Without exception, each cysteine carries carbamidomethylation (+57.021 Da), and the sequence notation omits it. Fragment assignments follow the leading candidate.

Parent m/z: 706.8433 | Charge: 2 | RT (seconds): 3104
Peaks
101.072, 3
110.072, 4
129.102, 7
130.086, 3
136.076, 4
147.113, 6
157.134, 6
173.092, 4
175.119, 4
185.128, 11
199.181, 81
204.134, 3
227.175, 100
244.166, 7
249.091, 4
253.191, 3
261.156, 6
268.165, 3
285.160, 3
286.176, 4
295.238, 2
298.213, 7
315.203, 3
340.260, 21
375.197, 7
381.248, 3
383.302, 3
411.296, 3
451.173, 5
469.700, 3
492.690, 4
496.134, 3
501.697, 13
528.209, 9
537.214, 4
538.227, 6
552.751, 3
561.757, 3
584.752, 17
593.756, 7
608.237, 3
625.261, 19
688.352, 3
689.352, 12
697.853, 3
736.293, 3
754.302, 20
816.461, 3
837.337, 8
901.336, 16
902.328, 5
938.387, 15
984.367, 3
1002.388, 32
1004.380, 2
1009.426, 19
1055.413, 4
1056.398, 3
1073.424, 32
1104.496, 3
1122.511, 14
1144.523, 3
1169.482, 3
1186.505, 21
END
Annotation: y1-H2O 129.10, y1-NH3 130.09, y1 147.11, internal LA-CO 157.13, internal AT 173.09, internal LA 185.13, a2 199.18, y2 204.13, b2 227.18, internal TM(+15.99) 249.09, y3 261.16, internal LAT-H2O 268.17, internal LAT 286.18, internal LLA 298.21, b3 340.26, y4 375.20, a4 383.30, b4 411.30, y8 2+ 451.17, y9-CH4SO 2+ 469.70, y9-H2O 2+ 492.69, y9 2+ 501.70, y10-H2O 2+ 528.21, y10 2+ 537.21, y5 538.23, y11-CH4SO 2+ 561.76, y11-H2O 2+ 584.75, y11 2+ 593.76, y6-NH3 608.24, y6 625.26, y7-H2O 736.29, y7 754.30, y8-CH4SO 837.34, y8 901.34, y9-CH4SO 938.39, y9-H2O 984.37, y9 1002.39, y10-CH4SO 1009.43, y10-H2O 1055.41, y10-NH3 1056.40, y10 1073.42, y11-CH4SO 1122.51, y11-NH3 1169.48, y11 1186.51
Call: LLLATM(+15.99)ESM(+31.99)NGGK
Posterior probability: 90%
PTMs: oxidation on M6 and dioxidation on M9; Calculated monoisotopic mass: 1411.6687 Da; Intensity explained: 88%; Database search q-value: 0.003; Order not fixed by the main ion series: none

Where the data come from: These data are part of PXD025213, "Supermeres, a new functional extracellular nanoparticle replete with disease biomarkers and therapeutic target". The sample was sourced from Homo sapiens. Proteins were subjected to digestion with trypsin. Spectra were acquired by HCD fragmentation; the instrument was Q Exactive Plus.